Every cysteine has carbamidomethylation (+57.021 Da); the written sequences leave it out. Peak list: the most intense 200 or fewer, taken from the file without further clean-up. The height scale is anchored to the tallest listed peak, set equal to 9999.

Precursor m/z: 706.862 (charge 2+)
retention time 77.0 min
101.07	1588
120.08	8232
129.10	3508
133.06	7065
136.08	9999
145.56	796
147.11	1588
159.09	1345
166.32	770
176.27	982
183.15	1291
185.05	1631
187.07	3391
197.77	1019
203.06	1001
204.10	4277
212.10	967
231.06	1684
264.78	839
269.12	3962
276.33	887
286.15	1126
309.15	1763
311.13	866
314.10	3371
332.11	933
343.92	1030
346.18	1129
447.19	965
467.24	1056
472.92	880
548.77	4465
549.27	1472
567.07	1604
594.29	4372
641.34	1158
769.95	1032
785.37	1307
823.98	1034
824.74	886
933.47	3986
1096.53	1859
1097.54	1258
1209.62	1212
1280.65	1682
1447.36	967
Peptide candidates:
  ERPPNPIEYLAN, probability 0.98
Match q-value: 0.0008
Specificity: one end was not made by the enzyme
Order taken from the database: E1-R2, P3-N5, I7-E8
Peak labels: y1 at 133.06; y2 at 204.10; b2 at 286.15; b5 at 594.29; b6²⁺ at 346.18; b8 at 933.47; b8²⁺ at 467.24; b9 at 1096.53; b9²⁺ at 548.77; b10 at 1209.62; b11 at 1280.65; y2-NH3 at 187.07; b2-NH3 at 269.12; internal PN at 212.10; internal PPN at 309.15; Imm-Y at 136.08; b9²⁺ iso1 at 549.27; b9 iso1 at 1097.54

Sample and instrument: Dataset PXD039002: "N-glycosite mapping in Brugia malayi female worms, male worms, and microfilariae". Sample organism: Brugia malayi. Conditions of this sample: material: whole worms; time: adult female; treatment: PNGase F deglycosylation in 18O water; extract: total tryptic peptides (no enrichment). Proteolysis: trypsin. MS instrument: Q Exactive | fragmentation: HCD.